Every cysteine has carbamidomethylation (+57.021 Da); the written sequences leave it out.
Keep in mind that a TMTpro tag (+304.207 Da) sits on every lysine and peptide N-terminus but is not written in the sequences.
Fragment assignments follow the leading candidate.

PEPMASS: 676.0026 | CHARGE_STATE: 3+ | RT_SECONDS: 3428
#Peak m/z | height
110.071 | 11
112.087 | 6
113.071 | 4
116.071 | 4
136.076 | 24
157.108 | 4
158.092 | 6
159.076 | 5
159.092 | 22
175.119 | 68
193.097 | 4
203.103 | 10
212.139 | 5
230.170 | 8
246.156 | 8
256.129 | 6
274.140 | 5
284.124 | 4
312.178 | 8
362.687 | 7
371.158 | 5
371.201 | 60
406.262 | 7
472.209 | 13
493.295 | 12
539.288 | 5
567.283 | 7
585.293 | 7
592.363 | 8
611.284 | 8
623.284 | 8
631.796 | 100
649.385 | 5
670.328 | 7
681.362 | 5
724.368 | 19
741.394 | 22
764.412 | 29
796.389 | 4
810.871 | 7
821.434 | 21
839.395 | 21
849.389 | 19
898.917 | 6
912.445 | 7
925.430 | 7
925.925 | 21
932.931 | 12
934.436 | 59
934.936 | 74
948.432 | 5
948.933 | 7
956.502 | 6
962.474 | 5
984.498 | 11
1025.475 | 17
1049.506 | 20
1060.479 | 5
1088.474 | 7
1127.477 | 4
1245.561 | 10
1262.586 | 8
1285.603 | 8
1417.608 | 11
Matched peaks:
mz,ion
175.119,y1 +R
312.178,y2 +H
472.209,y3 +C
741.394,y5 +LR
371.201,y5++
1262.586,y9
631.796,y9++
810.871,y13++
406.262,b1 +T
493.295,b2 +S
592.363,b3 +V
649.385,b4 +G
764.412,b5 +D
821.434,b6 +G
984.498,b7 +Y
1285.603,b9 +WD
157.108,y1-H2O
158.092,y1-NH3
611.284,y4-NH3
724.368,y5-NH3
362.687,y5-NH3++
839.395,y6-NH3
1025.475,y7-NH3
1245.561,y9-NH3
623.284,y9-NH3++
1417.608,y11-NH3
956.502,a7
670.328,p-NH3+++
567.283,internal LRCH
110.071,immonium H
112.087,immonium R-NH3
136.076,immonium Y
159.092,immonium W
Call: TSVGDGYWDLRCHR (99%)
Mods: only the fixed ones; Chemical formula: C81[13C]7H133N25[15N]2O26S; Precursor mass error: +2.4 ppm; Explained intensity: 63%; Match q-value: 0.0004; Species: Mus musculus; Observed mass: 2024.986 Da

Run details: Organisms in this study: Acyrthosiphon pisum and Mus musculus. The study introduces SDC-ACE, an enrichment method for S-palmitoylated peptides based on their co-precipitation with sodium deoxycholate under acidic conditions. It is applied to mouse brain, to six mouse tissues compared by TMTpro labelling, and to brains of diabetic db/db mice versus wild type. Cleavage enzyme: trypsin. Ions fragmented via HCD.